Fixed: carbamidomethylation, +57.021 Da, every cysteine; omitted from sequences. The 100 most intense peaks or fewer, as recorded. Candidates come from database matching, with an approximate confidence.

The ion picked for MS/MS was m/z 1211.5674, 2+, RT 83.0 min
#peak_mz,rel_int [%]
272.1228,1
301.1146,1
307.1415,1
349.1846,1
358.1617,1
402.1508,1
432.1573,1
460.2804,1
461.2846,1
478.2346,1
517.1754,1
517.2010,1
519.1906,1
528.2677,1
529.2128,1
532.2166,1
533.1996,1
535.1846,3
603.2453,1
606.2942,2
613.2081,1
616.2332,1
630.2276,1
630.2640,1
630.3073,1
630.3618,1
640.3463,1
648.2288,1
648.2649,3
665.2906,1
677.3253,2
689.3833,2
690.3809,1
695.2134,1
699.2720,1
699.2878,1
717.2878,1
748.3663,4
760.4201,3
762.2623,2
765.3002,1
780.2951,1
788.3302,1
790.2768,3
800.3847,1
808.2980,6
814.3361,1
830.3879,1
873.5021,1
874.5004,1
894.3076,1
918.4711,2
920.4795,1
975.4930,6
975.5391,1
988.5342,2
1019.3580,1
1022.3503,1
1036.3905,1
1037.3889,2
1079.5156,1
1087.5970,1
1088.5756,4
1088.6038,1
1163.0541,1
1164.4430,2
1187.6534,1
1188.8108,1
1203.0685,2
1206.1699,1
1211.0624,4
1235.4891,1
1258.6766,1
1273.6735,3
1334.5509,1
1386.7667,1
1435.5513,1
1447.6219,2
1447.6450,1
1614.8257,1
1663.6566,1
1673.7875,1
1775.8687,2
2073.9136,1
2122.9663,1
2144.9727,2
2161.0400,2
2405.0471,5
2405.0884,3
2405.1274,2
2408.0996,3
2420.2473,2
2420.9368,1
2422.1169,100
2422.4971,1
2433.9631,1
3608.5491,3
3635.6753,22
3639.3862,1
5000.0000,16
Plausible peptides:
  TCTGDLCPMQAVIGGIAAQEAMK	50%
  TCTGDLCPMQAVLGGIAAQEAMK	50%
Measured neutral mass: 2421.120 Da
Assigned peaks under the best match: 349.1846 y(3) +AMK; 478.2346 y(4) +E; 606.2942 y(5) +Q; 677.3253 y(6) +A; 748.3663 y(7) +A; 918.4711 y(9) +GI; 975.4930 y(10) +G; 1088.5756 y(11) +I; 1187.6534 y(12) +V; 1258.6766 y(13) +A; 1386.7667 y(14) +Q; 1614.8257 y(16) +PM; 2161.0400 y(21); 535.1846 b(5); 648.2649 b(6) +L; 808.2980 b(7) +C; 1036.3905 b(9) +PM; 1164.4430 b(10) +Q; 1235.4891 b(11) +A; 1334.5509 b(12) +V; 1447.6219 b(13) +I; 2073.9136 b(20); 2144.9727 b(21) +A; 402.1508 b(4)-H2O; 517.1754 b(5)-H2O; 630.2640 b(6)-H2O; 790.2768 b(7)-H2O; 1203.0685 precursor-NH3(2+); 2422.1169 precursor; 640.3463 internal-PMQAVI
Likely interfering peptide: NADMSEDMQQDAVDIATQALEK/2 at m/z 1212.04, with 301.1146 b(3); 432.1573 b(4); 648.2288 b(6); 689.3833 y(6); 760.4201 y(7); 873.5021 y(8); 988.5342 y(9); 1022.3503 b(9); 1087.5970 y(10); 1435.5513 b(13); 1663.6566 b(15); 2122.9663 y(19)

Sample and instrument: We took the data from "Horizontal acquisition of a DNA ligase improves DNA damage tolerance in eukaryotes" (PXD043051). Material from Adineta vaga was analysed. Experimental condition: material: whole animal soluble protein extract. Digestion: trypsin. Source instrument: timsTOF Pro.